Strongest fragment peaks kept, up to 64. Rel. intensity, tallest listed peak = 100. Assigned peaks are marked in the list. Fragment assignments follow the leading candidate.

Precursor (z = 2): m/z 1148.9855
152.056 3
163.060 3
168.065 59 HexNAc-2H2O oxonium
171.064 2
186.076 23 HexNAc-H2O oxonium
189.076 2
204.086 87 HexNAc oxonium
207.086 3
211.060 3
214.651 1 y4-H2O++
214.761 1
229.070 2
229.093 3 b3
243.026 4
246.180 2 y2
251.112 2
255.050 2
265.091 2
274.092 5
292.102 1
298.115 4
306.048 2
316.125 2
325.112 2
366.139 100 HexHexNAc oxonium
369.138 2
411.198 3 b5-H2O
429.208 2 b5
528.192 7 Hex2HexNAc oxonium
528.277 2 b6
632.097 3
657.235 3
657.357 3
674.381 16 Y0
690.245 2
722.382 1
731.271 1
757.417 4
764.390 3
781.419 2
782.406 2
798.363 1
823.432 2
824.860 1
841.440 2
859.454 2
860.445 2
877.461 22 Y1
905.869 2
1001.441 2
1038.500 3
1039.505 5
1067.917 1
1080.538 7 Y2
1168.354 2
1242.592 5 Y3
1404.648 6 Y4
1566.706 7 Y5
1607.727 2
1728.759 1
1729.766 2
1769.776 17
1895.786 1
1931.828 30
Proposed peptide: GGNLSVK carrying about 1623 Da of N-glycan of unsettled composition
Certainty: probable, 90%
Observed mass: 2295.956 Da

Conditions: The enzyme used for digestion was trypsin. For these spectra the fragmentation method was HCD.